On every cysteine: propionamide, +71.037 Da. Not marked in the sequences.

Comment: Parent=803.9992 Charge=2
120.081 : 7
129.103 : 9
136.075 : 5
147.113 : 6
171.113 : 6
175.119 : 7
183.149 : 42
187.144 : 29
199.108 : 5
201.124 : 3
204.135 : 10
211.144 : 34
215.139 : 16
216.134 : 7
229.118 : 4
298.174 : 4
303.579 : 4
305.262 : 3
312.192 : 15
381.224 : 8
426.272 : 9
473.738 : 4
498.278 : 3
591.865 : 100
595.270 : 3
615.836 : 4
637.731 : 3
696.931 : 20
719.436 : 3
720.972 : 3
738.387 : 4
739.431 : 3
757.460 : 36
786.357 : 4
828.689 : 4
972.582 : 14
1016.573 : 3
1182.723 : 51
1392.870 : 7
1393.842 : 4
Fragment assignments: y1 +K (147.113), y2 +G (204.135), y7 (757.460), y9 +SK (972.582), y11 +PI (1182.723), y11(2+) (591.865), y13 +PI (1392.870), y13(2+) (696.931), b2 +TI (215.139), b3 +P (312.192), y1-H2O (129.103), a2 (187.144), internal IG (171.113), internal IP-CO (183.149), internal IS (201.124), internal IP (211.144), internal SK (216.134), internal PIS (298.174), internal PISK (426.272), immonium F (120.081)
Possible sequences:
1. TIPIPISKPPVFIGK - very strong, 99%
PTMs: none | Calculated mass: 1605.9858 Da | Error: -1.2 ppm | Bonds covered: 7 of 14 | Protein: Lipoamide acyltransferase component of branched-chain alpha-keto acid dehydrogenase complex, mitochondrial (DBT, P11181) | Location: 236-250 | Precursor neutral mass: 1605.984 Da | Order not shown by the fragments: T1-I2, P5-I6, S7-K8, P9-I13

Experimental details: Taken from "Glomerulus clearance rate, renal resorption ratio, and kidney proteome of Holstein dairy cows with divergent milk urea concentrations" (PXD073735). The specimen is from Bos taurus. Recorded for this sample: strain: German Holstein; material: kidney cortex and medulla; medium: total mixed ration, 15% crude protein. For digestion, trypsin was used. Note that the instrument was Q Exactive HF.